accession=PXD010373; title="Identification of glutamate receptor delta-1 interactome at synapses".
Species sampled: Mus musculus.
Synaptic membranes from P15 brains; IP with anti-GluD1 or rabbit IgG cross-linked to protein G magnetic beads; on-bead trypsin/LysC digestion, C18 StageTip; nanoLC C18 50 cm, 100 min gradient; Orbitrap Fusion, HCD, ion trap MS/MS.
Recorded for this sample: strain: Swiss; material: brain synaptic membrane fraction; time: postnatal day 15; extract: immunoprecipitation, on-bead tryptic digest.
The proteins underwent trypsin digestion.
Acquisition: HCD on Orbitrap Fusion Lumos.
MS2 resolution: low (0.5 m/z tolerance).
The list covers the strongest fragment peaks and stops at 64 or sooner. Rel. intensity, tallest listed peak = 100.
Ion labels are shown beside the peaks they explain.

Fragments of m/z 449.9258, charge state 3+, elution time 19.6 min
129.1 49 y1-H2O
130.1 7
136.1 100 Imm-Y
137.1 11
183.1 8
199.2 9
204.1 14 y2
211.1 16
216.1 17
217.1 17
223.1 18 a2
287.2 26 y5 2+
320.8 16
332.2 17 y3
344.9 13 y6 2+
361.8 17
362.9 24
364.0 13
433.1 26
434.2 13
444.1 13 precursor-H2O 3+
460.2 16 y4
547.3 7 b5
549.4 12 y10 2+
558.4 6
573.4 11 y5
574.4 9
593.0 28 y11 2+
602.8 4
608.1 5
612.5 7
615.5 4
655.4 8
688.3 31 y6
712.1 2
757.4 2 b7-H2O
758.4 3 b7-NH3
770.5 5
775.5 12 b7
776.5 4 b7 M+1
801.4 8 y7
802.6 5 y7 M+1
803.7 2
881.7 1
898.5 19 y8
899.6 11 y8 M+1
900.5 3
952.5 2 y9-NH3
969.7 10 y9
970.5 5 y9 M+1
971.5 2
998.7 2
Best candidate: YSKAPLDIQKGK 99%
Modifications: none | Calculated monoisotopic mass: 1346.7558 Da | Precursor mass error: -0.2 ppm | Intensity explained: 63% | Cleavages seen: 10 of 11 | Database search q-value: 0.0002 | Source protein: Oxysterol-binding protein-related protein 6 (Osbpl6, Q8BXR9) | Organism: Mus musculus | Observed mass: 1346.756 Da